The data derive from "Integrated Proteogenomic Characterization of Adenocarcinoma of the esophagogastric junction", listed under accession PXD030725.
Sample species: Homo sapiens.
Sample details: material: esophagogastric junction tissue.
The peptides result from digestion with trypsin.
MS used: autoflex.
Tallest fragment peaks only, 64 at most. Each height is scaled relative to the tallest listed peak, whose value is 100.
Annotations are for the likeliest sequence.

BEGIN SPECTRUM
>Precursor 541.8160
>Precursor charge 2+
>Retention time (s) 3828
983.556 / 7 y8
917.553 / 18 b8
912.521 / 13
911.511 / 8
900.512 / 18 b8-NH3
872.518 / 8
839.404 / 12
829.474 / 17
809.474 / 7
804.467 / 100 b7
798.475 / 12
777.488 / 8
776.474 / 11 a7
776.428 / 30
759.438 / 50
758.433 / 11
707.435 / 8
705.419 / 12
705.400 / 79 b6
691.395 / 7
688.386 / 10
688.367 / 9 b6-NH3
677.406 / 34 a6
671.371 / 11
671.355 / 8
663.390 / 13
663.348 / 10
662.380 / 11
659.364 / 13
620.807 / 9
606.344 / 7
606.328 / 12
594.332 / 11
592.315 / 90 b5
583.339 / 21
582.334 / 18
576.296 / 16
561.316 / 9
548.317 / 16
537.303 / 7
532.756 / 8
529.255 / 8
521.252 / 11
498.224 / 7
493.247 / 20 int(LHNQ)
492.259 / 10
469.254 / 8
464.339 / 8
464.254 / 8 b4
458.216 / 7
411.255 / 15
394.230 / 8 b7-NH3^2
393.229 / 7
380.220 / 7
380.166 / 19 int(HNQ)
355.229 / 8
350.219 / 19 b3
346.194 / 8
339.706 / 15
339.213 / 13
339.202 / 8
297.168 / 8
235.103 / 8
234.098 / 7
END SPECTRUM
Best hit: VLHNQLVLF
Certainty: secure, 99%
Elemental formula: C52H83N13O12; Calculated monoisotopic mass: 1081.6284 Da; Intensity explained: 43%; Protein match: Arfaptin-1 (ARFIP1, P53367); Protein positions: 325-333; Measured neutral mass: 1081.617 Da